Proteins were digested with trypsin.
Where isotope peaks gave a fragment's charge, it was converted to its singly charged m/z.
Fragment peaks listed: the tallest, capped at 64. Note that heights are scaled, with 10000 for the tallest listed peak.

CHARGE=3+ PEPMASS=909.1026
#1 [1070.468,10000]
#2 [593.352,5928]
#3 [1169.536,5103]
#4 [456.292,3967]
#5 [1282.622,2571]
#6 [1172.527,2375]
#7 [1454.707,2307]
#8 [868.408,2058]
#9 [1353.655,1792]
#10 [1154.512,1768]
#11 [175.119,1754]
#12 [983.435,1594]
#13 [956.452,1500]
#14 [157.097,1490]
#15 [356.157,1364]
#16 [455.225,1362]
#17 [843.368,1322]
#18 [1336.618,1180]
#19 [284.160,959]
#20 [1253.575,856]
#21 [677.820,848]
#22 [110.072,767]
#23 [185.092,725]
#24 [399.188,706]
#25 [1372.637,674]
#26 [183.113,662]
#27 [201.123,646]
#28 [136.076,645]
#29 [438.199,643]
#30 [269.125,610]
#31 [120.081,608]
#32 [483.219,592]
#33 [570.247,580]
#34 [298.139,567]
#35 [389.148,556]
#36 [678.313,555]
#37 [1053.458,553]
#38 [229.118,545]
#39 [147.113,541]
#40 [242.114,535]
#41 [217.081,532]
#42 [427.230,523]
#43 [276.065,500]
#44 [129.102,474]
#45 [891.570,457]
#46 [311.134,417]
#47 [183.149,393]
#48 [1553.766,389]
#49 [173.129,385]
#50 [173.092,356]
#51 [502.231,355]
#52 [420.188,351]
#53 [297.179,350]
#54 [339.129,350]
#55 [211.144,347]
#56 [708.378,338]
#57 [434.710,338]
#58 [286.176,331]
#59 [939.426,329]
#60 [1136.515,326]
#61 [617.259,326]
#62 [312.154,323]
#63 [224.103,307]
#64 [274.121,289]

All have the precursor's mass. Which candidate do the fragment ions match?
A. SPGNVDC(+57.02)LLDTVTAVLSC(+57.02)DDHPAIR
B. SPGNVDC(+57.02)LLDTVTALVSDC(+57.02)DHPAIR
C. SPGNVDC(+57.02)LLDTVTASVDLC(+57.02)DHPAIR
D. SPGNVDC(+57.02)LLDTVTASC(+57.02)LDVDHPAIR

B

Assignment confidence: very strong, 98%
Peaks accounted for:
110.072,immonium H
157.097,a2
173.092,int(TA)
173.129,int(TV-CO)
175.119,y1
183.113,int(TV-H2O)
185.092,b2
201.123,int(TV)
217.081,int(DT)
224.103,b3-H2O
229.118,int(LD)
242.114,b3
269.125,int(PGN)
274.121,int(C(+57.02)L)
276.065,int(DC(+57.02))
286.176,int(TAL)
297.179,y5++
339.129,b4-NH3
356.157,b4
389.148,int(DC(+57.02)L)
427.230,a5
434.710,y7++
438.199,b5-NH3
455.225,b5
456.292,y4
483.219,y8-H2O++
502.231,int(DC(+57.02)LL)
570.247,b6
593.352,y5
708.378,y6
843.368,b8
868.408,y7
939.426,b9-NH3
956.452,b9
983.435,y8
1053.458,b10-H2O
1070.468,y9
1154.512,b11-H2O
1169.536,y10
1172.527,b11
1253.575,b12-H2O
1282.622,y11
1353.655,y12
1372.637,b13
1454.707,y13
1553.766,y14